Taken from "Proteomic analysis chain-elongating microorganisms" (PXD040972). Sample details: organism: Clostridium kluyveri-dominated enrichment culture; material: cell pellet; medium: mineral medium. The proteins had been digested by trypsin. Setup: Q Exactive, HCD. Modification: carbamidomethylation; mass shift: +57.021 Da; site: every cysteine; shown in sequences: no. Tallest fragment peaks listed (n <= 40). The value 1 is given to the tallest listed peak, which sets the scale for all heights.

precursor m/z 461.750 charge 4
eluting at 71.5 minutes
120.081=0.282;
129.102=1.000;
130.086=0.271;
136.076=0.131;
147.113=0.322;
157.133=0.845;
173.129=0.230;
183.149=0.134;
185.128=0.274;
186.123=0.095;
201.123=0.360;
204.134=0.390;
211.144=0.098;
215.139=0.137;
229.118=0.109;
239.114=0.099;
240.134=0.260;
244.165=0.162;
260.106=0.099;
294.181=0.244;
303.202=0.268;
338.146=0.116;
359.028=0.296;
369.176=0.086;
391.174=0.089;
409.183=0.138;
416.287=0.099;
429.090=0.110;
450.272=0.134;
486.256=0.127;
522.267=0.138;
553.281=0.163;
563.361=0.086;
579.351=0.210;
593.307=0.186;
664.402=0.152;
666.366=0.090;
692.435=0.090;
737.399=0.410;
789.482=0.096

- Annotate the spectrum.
  y1-H2O at 129.102, y2 at 204.134, a2 at 201.123, y1 at 147.113, immonium F at 120.081, y1-NH3 at 130.086, y3 at 303.202, y6 at 664.402, b9++ at 522.267, y4 at 450.272, b4 at 486.256, b2 at 229.118, y2-H2O at 186.123, y5 at 563.361

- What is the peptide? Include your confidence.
  VEKEIDIDTHTIFVGK (0.99)
Another precursor seems to contribute: EHAALAPLYLGVK (3+), giving b3 at 338.146, b4 at 409.183, y4 at 416.287, y5 at 579.351, b6 at 593.307, y6 at 692.435, y7 at 789.482